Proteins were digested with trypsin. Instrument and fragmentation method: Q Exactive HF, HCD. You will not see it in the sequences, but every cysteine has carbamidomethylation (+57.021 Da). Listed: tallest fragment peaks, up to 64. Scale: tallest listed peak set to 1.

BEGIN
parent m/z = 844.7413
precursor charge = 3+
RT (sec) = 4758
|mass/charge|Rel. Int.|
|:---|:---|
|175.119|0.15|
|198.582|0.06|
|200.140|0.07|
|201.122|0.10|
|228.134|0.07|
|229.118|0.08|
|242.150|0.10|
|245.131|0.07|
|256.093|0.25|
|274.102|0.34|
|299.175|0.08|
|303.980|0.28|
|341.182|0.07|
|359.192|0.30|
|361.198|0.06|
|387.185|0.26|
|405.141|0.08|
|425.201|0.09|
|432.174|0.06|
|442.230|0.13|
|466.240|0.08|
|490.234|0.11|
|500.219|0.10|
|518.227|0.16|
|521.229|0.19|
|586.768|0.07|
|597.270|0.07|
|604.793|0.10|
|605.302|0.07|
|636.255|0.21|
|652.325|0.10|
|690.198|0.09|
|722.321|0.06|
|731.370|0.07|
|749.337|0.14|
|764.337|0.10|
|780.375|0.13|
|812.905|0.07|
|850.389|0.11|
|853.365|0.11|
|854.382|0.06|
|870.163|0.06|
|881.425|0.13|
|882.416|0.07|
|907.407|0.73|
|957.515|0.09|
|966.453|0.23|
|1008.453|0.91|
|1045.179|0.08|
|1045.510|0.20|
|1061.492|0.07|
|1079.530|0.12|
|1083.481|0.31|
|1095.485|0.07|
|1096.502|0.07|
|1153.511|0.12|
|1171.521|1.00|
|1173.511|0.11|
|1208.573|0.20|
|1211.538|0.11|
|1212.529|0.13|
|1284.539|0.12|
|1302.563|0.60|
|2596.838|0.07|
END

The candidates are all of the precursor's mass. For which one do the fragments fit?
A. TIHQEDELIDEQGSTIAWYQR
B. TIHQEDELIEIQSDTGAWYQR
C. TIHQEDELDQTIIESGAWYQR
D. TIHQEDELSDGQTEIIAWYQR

The peptide is TIHQEDELIEIQSDTGAWYQR (B).

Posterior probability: 0.99
Peaks accounted for:
- 175.119: y(1)+
- 466.240: y(3)+
- 597.270: y(10)-H2O++
- 604.793: b(10)++
- 652.325: y(4)+
- 780.375: y(6)+
- 853.365: b(7)+
- 881.425: y(7)+
- 966.453: b(8)+
- 1079.530: b(9)+
- 1083.481: y(9)+
- 1208.573: b(10)+
- 1211.538: y(10)+
Probably co-isolated: GTDIMYTGTLDCWR, charge 2, m/z 844.87; its peaks: b(3)+ 274.102, y(2)+ 361.198, b(4)+ 387.185, b(5)+ 518.227, y(3)+ 521.229, y(4)+ 636.255, y(5)+ 749.337, y(6)+ 850.389, y(7)+ 907.407, y(8)+ 1008.453, y(9)+ 1171.521, y(10)+ 1302.563